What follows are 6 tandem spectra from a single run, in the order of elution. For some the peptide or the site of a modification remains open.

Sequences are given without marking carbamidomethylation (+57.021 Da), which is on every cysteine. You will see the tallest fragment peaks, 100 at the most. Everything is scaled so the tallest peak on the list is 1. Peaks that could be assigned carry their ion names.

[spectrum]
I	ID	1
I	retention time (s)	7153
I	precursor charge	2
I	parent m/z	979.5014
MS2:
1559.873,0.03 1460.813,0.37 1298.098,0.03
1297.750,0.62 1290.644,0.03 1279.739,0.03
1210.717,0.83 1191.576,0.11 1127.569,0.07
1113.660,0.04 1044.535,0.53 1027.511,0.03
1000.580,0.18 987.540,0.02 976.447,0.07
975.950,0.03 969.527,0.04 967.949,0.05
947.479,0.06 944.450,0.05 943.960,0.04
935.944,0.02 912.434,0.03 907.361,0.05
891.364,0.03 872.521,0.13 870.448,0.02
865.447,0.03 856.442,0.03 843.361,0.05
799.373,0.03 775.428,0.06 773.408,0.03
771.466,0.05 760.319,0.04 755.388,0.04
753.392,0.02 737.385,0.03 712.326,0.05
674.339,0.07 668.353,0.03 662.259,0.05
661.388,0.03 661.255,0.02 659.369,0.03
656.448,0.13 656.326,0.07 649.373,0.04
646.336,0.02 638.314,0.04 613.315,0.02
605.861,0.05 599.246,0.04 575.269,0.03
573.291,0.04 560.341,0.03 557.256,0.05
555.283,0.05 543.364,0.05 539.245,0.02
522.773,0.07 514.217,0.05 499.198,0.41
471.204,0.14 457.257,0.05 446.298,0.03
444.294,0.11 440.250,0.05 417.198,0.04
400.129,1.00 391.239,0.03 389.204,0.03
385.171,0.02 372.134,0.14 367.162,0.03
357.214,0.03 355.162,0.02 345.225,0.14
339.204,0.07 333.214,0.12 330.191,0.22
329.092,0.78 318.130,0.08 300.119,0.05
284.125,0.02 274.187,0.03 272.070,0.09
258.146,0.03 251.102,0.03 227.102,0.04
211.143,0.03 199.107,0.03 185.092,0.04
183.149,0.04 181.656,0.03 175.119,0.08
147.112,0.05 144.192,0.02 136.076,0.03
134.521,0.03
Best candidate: not identified
Precursor neutral mass: 1956.988 Da

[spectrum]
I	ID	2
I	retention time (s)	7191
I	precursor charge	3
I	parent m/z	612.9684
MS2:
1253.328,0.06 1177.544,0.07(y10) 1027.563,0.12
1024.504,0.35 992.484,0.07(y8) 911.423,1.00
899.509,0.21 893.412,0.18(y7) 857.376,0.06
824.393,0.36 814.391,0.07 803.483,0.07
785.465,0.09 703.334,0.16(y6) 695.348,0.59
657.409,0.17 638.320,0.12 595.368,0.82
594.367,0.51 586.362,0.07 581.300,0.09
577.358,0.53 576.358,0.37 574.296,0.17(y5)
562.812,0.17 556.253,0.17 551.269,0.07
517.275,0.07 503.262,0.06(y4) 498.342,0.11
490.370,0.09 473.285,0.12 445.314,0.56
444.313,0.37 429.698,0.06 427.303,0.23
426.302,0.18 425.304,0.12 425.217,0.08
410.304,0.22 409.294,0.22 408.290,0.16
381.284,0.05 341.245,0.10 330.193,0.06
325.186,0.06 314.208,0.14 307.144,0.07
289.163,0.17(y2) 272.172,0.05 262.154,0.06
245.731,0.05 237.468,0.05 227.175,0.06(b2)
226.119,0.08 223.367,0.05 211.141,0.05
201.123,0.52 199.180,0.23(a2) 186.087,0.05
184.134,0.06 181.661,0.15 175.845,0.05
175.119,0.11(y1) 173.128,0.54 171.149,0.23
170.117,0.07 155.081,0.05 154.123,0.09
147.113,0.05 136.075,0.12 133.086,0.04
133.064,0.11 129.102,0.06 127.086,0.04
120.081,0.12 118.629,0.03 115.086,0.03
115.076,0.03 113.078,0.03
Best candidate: LIATGGM(ox)GQVW(kyn)EAVDNR 40%; alternatively something unlisted 60%
Precursor neutral mass: 1835.883 Da

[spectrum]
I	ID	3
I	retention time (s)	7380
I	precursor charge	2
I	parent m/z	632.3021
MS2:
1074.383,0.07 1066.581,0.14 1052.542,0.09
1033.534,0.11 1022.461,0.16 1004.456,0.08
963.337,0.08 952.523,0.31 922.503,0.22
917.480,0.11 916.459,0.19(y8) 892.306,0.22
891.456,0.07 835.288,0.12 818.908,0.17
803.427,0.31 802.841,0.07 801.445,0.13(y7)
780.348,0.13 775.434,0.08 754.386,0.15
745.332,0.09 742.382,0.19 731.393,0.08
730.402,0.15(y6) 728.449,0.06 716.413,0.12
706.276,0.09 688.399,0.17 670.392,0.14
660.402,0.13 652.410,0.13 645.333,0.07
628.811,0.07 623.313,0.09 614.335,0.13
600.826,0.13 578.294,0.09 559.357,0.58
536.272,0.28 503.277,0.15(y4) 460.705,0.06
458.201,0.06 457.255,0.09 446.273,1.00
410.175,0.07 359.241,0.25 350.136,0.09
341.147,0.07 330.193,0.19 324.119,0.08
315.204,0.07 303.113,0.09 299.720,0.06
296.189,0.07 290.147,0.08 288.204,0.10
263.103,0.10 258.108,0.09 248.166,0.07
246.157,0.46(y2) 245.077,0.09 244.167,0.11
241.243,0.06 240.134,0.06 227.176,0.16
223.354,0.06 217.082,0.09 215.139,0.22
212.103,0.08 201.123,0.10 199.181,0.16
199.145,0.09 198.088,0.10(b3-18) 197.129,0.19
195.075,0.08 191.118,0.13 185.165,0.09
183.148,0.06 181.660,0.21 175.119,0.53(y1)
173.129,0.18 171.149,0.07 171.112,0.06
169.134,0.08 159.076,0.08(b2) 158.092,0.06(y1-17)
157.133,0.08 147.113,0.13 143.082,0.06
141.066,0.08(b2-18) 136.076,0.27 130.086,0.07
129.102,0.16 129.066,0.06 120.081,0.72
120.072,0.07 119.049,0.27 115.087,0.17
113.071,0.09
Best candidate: GTGMDAVQWAAR selected as M+1 90%
Taxon: Mycobacterium tuberculosis | Precursor neutral mass: 1262.590 Da (M+1 peak)

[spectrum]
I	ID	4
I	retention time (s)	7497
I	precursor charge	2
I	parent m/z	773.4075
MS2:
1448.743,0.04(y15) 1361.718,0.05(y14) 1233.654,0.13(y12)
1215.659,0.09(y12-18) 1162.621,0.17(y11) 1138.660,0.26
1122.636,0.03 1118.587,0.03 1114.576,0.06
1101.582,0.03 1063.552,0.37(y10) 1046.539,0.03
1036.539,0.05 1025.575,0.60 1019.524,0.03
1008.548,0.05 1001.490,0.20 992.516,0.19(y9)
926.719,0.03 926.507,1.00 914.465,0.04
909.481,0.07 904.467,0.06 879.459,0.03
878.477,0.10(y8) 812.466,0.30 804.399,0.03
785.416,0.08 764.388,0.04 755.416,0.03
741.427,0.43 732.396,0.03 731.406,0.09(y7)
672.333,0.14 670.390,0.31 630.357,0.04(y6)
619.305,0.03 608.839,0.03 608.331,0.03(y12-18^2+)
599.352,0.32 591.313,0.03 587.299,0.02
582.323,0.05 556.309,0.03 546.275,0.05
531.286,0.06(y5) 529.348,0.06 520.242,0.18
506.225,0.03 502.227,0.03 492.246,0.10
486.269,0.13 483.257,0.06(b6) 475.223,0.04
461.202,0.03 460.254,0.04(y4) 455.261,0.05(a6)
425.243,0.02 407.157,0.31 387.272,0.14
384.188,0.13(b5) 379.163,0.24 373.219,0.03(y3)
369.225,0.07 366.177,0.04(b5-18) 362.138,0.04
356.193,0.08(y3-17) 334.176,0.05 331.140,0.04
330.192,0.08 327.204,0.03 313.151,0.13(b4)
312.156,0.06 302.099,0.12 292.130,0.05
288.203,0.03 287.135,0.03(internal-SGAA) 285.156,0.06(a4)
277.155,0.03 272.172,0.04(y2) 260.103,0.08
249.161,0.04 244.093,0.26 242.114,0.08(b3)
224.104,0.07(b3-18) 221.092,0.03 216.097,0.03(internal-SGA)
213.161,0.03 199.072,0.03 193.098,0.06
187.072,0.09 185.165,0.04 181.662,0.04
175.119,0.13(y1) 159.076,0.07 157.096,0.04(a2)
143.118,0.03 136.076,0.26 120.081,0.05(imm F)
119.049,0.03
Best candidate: PSGAAVANFTVASTPR 99%
Taxon: Mycobacterium tuberculosis | Precursor neutral mass: 1544.800 Da
Likely also present: DAGYLVNAAAPDVIR/2 at m/z 772.91, with b2 187.072, b3 244.093, y2 288.203, y3 387.272, b4 407.157, b5 520.242, y5 599.352, b6 619.305, y6 670.390, y7 741.427, y8 812.466, y9 926.507, y10 1025.575, y11 1138.660

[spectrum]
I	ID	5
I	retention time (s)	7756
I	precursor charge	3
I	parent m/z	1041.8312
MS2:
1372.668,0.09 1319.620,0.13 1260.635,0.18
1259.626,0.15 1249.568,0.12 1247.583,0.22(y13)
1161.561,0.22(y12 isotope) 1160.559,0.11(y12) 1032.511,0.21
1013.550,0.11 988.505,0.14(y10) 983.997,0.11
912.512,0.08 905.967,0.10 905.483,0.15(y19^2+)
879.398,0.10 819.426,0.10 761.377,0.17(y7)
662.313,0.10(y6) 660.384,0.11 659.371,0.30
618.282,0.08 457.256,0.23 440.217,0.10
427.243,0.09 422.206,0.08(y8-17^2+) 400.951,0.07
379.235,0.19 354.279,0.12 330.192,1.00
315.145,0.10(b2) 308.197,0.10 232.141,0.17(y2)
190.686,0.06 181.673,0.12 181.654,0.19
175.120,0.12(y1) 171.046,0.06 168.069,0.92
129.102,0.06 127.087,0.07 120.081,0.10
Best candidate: WQAVM(ox)MNNYGTPPIALASGDGAVVTDVDGR selected as M+2 50%; alternatively WQAVMM(ox)NNYGTPPIALASGDGAVVTDVDGR selected as M+2 40%
The peaks do not settle the modification site.
Taxon: Mycobacterium tuberculosis | Precursor neutral mass: 3122.472 Da (M+2 peak)

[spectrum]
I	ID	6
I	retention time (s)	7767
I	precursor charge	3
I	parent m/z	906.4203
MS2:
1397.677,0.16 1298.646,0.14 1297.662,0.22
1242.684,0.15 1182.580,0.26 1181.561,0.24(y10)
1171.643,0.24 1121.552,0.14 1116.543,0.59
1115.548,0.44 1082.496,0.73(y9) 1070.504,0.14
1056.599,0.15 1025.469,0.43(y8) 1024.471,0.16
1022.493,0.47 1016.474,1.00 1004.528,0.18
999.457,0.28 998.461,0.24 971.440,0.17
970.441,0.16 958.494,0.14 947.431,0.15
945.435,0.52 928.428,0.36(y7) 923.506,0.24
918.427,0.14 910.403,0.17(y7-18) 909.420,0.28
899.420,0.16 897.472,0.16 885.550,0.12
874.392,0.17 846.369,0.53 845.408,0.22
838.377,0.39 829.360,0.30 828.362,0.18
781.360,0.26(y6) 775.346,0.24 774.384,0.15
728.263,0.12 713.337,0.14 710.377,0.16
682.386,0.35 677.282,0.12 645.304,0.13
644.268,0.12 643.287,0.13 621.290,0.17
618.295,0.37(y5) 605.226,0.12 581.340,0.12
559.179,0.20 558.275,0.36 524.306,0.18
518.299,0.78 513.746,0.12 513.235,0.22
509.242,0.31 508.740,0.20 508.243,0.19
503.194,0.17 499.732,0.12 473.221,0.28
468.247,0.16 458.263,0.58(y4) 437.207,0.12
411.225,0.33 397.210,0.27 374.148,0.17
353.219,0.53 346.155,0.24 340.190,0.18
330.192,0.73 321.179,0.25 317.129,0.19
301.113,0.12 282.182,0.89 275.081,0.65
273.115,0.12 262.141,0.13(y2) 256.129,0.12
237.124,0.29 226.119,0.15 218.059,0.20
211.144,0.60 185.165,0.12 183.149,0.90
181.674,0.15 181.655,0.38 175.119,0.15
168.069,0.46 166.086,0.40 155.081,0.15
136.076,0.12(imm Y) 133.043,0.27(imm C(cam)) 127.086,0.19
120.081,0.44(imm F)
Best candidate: LFSGQVGTGCGPASSEVGPFYCPVDK selected as M+1 90%
Taxon: Mycobacterium tuberculosis | Precursor neutral mass: 2716.239 Da (M+1 peak)

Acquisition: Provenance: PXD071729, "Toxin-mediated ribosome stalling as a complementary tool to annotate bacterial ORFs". The sample was sourced from Mycobacterium tuberculosis H37Rv. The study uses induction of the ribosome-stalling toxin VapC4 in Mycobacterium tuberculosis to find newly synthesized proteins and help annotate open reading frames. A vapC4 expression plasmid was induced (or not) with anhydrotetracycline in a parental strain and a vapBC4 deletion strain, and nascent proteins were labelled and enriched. Protease used: trypsin. Spectra were acquired on Orbitrap Eclipse.